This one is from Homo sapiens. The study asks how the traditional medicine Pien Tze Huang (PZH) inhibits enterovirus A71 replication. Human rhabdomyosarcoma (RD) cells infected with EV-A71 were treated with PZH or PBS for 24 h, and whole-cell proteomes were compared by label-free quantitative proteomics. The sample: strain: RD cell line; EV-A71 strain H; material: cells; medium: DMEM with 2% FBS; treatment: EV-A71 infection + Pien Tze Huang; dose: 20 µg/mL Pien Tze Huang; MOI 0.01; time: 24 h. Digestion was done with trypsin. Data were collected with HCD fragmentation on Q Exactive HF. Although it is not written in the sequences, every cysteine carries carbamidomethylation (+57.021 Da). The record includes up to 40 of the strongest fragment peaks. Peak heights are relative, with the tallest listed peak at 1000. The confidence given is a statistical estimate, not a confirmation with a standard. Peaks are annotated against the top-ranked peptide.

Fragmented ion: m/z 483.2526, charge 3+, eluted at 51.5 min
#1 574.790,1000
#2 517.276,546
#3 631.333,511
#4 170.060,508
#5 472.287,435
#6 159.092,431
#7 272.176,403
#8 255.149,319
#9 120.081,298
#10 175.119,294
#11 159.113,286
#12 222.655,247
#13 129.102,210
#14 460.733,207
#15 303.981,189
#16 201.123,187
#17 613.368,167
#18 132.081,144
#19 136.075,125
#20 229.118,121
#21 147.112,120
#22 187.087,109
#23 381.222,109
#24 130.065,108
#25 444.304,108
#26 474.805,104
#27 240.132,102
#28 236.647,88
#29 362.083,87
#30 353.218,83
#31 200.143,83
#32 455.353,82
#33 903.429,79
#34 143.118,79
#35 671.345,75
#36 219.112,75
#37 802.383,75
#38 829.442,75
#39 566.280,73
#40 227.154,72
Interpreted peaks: y9^2+ = 574.790 | y8^2+ = 517.276 | y10^2+ = 631.333 | imm. W = 159.092 | a2 = 272.176 | y1 = 175.119 | y3^2+ = 222.655 | y7^2+ = 460.733 | internal-ID-28 = 201.123 | internal-ID = 229.118 | y3 = 444.304 | y7-17 = 903.429 | y5-17 = 671.345 | y6-17 = 802.383 | y9-17^2+ = 566.280
Putative peptide: WIDLTMEDIRR, probability 0.99
Mods: none; Molecular formula: C63H102N18O19S; Error: +4.9 ppm; Bonds covered: 6 of 10; Protein's organism: Homo sapiens; Residues whose order the peaks leave open: T5-D8, I9-R10